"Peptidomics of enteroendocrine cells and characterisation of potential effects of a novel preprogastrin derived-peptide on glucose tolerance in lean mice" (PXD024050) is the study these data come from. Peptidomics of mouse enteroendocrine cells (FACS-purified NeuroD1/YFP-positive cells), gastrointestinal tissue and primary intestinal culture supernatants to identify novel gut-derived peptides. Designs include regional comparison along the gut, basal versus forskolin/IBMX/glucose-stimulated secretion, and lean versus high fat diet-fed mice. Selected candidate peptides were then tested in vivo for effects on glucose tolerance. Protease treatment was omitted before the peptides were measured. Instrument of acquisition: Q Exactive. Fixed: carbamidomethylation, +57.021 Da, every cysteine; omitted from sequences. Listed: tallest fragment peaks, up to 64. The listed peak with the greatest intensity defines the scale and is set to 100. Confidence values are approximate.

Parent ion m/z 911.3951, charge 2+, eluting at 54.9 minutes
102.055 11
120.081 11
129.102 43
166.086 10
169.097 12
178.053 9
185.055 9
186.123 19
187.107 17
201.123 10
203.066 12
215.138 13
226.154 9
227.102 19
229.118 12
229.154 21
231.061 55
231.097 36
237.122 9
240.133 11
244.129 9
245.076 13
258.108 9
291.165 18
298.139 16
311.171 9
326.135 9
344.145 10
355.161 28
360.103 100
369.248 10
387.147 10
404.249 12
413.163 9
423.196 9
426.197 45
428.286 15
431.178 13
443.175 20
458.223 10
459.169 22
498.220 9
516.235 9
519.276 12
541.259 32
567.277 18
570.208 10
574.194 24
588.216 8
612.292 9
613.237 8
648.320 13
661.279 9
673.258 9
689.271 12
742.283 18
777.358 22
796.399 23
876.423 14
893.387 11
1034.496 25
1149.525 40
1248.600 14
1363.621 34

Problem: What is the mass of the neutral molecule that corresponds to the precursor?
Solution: Computed: 1820.776 Da. Method: (m/z − 1.00728) × 2.

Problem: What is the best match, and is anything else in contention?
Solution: DDEVDVDGTVEEDLGKS
Posterior probability: 0.99
Alternatives: none

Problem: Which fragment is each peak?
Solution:
102.055,Imm-E
203.066,a2
231.061,b2
291.165,y3
326.135,int DEV-H2O
344.145,int DEV
360.103,b3
387.147,int DVDG
404.249,y4
431.178,a4
459.169,b4
519.276,y5
574.194,b5
648.320,y6
673.258,b6
777.358,y7
876.423,y8
1034.496,y10
1149.525,y11
1248.600,y12
1363.621,y13

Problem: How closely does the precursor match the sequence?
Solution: Compared with the calculated m/z (911.3973), the error amounts to -2.4 ppm.